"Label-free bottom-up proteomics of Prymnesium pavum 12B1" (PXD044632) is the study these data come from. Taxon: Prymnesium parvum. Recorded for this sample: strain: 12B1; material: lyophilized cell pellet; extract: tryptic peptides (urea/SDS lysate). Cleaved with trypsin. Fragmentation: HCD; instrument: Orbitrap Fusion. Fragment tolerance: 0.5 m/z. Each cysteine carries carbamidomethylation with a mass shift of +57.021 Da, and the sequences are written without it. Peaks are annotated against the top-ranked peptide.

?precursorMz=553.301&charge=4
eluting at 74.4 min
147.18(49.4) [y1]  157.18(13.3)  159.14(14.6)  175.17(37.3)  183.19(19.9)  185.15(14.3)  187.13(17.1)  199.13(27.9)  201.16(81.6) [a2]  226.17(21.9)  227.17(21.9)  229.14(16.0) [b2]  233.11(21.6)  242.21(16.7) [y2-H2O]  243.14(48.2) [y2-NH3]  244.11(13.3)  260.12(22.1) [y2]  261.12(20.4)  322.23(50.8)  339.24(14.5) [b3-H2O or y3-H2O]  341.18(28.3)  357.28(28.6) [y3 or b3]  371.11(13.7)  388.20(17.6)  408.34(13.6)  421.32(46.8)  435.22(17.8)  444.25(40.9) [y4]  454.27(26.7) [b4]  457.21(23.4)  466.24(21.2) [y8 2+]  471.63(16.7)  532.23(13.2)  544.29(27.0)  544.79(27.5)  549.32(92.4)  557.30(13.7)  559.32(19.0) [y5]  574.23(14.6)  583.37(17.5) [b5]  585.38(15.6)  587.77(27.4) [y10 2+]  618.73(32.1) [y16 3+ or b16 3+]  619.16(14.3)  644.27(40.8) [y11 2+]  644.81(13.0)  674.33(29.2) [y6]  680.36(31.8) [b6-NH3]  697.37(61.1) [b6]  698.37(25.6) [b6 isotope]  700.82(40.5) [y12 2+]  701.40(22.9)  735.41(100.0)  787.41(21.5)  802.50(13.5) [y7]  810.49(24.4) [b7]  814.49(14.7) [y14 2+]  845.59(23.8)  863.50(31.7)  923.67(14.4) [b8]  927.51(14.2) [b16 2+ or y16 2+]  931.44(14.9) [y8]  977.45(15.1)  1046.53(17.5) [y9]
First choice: DLKPENILLKDEKDDSPIK (0.99)
Modified residues: none
Elemental formula: C97H164N24O34
Calculated monoisotopic mass: 2209.1842 Da
Bonds covered: 15 of 18
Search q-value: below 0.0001
Species: Prymnesium parvum
Residues whose order the peaks leave open: D1-L2, K3-P4, S16-P17